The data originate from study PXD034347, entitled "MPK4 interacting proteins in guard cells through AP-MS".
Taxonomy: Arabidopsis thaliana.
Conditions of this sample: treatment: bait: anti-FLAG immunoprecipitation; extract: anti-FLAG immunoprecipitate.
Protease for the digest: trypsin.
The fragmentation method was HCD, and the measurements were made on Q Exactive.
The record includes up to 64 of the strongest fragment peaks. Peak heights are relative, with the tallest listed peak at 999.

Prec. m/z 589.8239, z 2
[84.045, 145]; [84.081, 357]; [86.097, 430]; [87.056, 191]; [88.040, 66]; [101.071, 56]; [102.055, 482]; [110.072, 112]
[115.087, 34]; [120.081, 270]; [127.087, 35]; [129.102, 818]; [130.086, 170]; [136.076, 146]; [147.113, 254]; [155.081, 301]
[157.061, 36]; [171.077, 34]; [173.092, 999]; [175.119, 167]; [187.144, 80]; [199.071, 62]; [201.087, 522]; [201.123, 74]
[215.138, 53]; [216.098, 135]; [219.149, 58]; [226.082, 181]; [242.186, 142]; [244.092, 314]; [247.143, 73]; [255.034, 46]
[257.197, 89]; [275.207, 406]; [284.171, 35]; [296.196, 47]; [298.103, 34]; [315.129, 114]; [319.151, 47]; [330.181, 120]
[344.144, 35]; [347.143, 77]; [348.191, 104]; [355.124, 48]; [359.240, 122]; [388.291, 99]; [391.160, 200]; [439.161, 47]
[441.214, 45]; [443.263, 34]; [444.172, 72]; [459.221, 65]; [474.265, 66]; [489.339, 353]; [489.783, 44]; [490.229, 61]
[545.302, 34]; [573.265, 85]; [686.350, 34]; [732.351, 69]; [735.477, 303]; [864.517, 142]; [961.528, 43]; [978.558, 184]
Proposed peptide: AENEFVTLKK - uncertain or AENEFVTIKK - uncertain
These differ only by I and L, which have the same mass.
Neutral mass: 1177.633 Da
Fragment matches (top candidate): 147.113 = y1 | 275.207 = y2 | 388.291 = y3 | 489.339 = y4 | 735.477 = y6 | 864.517 = y7 | 978.558 = y8 | 489.783 = y8^2 | 201.087 = b2 | 315.129 = b3 | 444.172 = b4 | 129.102 = y1-H2O | 130.086 = y1-NH3 | 257.197 = y2-H2O | 359.240 = y6-H2O^2 | 961.528 = y8-NH3 | 545.302 = y9-H2O^2 | 298.103 = b3-NH3 | 173.092 = a2 | 187.144 = internal-TL-CO | 201.123 = internal-VT | 215.138 = internal-TL | 216.098 = internal-EN-CO | 219.149 = internal-FV-CO | 226.082 = internal-EN-H2O | 242.186 = internal-LK | 244.092 = internal-EN | 247.143 = internal-FV | 330.181 = internal-FVT-H2O | 348.191 = internal-FVT | 391.160 = internal-NEF | 490.229 = internal-NEFV | 84.045 = imm E-H2O | 84.081 = imm K-NH3 | 86.097 = imm L/I | 87.056 = imm N | 102.055 = imm E | 120.081 = imm F